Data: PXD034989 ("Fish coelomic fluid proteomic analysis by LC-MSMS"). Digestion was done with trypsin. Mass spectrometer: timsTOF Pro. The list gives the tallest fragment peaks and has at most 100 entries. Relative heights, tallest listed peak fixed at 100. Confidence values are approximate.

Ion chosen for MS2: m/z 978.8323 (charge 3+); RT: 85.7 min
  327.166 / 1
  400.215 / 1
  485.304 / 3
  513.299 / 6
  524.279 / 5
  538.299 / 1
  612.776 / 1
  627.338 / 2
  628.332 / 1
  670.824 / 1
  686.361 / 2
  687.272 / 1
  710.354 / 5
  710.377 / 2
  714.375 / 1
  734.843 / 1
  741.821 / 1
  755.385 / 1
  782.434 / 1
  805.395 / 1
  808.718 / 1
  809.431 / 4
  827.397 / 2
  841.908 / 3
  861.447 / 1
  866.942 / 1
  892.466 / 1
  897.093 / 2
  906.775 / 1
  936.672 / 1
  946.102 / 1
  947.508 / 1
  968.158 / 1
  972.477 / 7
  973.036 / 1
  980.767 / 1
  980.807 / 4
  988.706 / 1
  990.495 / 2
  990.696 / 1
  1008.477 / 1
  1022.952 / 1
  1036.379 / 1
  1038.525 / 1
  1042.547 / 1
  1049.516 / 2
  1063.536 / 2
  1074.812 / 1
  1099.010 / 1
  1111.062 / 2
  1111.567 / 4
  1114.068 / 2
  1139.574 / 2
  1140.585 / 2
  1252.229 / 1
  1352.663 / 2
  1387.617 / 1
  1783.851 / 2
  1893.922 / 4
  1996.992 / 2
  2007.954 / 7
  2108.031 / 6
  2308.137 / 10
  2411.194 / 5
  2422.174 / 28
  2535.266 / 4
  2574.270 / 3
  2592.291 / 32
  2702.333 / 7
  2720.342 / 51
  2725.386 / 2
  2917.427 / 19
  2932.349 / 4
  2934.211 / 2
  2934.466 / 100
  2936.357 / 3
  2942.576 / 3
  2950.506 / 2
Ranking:
1) TLQGINSLVDDGPKDEITTQVWTFTR (0.99)
Molecular formula: C129H204N34O44; Calculated monoisotopic mass: 2933.4771 Da; Explained intensity: 73%; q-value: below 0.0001; Source protein: Angiotensinogen (agt, A0A8D0DFR4); Residues: 165-190; Neutral mass: 2933.475 Da; Order not fixed by the main ion series: T1-L2, V9-D10, D11-G12, P13-E16, T19-Q20, T23-R26
Fragment assignments: 400.215 b4; 485.304 a5; 513.299 b5; 524.279 y4; 627.338 b6; 710.354 y5; 714.375 b7; 809.431 y6; 841.908 b16++; 861.447 y14++; 990.495 b19-H2O++; 1038.525 y8; 1063.536 b20++; 1111.062 y19++; 1111.567 y19++ iso1; 1139.574 y9; 1140.585 y9 iso1; 1893.922 y16; 2108.031 y18; 2308.137 y20; 2411.194 b22; 2422.174 y21; 2535.266 y22; 2574.270 y23-H2O; 2592.291 y23; 2702.333 y24-H2O; 2720.342 y24; 2934.466 p